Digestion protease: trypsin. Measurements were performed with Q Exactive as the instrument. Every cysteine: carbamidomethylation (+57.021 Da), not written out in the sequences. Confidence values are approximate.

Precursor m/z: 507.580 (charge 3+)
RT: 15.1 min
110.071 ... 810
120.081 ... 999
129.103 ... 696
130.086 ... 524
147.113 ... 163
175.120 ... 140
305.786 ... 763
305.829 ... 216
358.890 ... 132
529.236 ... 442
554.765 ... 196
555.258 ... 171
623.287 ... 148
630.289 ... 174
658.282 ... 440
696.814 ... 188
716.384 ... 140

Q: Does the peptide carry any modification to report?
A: No, none.

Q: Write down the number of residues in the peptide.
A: The peptide has 11 residues.

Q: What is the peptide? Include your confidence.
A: REENEFFRHEK
Chance of being right: 99%

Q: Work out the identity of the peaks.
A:
H immonium 110.07
F immonium 120.08
y1-18 129.10
y1-17 130.09
y1 147.11
b4 529.24
b8^2+ 554.77
b9^2+ 623.29
a5 630.29
b5 658.28
y5 716.38

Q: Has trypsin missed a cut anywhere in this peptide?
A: The number of missed sites is 2: after R1 and R8.

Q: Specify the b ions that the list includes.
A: b4, b5, b8 and b9.

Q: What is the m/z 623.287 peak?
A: m/z 623.287: b9^2+, the first 9 residues (REENEFFRH), charge 2+.

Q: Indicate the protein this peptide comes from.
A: Acetyl-CoA carboxylase ACC1 (TGVEG_221320, B9QH60), residues 1846 to 1856 (not unique: other genes encoding it, 1).